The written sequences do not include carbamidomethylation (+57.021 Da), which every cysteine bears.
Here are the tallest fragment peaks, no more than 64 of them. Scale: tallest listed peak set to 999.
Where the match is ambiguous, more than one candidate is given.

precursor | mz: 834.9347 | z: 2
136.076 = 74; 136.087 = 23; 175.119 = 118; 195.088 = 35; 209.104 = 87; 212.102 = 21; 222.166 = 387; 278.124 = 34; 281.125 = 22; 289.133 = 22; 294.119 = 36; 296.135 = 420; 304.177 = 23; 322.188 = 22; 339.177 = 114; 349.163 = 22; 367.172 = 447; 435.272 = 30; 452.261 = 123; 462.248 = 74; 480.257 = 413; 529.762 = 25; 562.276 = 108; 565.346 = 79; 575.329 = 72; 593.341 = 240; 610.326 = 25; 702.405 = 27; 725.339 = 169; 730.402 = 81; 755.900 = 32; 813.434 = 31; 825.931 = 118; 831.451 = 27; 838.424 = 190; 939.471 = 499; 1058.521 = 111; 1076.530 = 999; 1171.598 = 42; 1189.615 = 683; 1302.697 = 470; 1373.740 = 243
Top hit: TGHALLHTLYGQAMR, 99%
Modifications: none; Molecular formula: C73H117N23O20S; Calculated monoisotopic mass: 1667.8566 Da; Error: -1.0 ppm; Explained intensity: 92%; Cleavages seen: 10 of 14; Stretches of unproven order: T1-G2, G11-M14
Fragment assignments:
mz,ion
136.076,Imm-Y
175.119,y1
195.088,internal GH
209.104,internal HA
278.124,b3-H2O
289.133,y2-NH3
296.135,b3
322.188,internal HAL
339.177,a4
349.163,b4-H2O
367.172,b4
435.272,internal HALL
452.261,a5
462.248,b5-H2O
480.257,b5
529.762,y9-H2O++
562.276,y5
565.346,a6
575.329,b6-H2O
593.341,b6
702.405,a7
725.339,y6
730.402,b7
755.900,y13++
813.434,b8-H2O
825.931,precursor-H2O++
831.451,b8
838.424,y7
939.471,y8
1058.521,y9-H2O
1076.530,y9
1171.598,y10-H2O
1189.615,y10
1302.697,y11
1373.740,y12

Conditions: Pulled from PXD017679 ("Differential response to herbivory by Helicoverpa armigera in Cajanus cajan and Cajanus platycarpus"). The sample was taken from Cajanus cajan. Protein digestion was performed with trypsin. The mass spectrometer was Q Exactive HF.